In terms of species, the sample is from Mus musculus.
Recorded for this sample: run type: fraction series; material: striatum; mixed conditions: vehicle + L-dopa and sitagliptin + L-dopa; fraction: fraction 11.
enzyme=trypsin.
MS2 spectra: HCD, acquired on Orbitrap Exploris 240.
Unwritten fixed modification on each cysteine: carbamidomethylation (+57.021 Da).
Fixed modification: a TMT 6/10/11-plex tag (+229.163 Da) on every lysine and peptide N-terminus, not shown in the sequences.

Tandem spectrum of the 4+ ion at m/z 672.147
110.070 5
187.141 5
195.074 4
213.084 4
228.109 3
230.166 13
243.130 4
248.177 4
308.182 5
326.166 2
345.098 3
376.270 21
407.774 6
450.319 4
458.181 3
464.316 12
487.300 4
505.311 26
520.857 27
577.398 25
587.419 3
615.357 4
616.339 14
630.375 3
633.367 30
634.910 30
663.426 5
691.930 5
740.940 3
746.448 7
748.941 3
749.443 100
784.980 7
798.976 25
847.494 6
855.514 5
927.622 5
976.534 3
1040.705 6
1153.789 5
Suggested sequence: KVQLLLN[Deamidated]GGDVLETLQEK 0.99
PTMs: deamidation on N7
Formula: C112[13C]12H212N25[15N]3O36
Theoretical neutral mass: 2684.5933 Da
Share of listed intensity explained: 89%
Bond coverage: 16 of 17
Neutral mass: 2684.559 Da
Assigned peaks:
110.070 5 ?
187.141 5 ?
195.074 4 ?
213.084 4 ?
228.109 3 ?
230.166 13 whole tag
243.130 4 LE internal
248.177 4 ?
308.182 5 y3-H2O^2+
326.166 2 ?
345.098 3 N[Deamidated]GGD internal
376.270 21 y1
407.774 6 b3^2+
450.319 4 ?
458.181 3 ?
464.316 12 b4^2+
487.300 4 y2-H2O
505.311 26 y2
520.857 27 b5^2+
577.398 25 b6^2+
587.419 3 b1
615.357 4 y3-H2O
616.339 14 y3-NH3
630.375 3 ?
633.367 30 y3
634.910 30 b7^2+
663.426 5 b8^2+
691.930 5 b9^2+
740.940 3 ?
746.448 7 y4
748.941 3 ?
749.443 100 b10^2+
784.980 7 ?
798.976 25 b11^2+
847.494 6 y5
855.514 5 b12^2+
927.622 5 b4
976.534 3 y6
1040.705 6 b5
1153.789 5 b6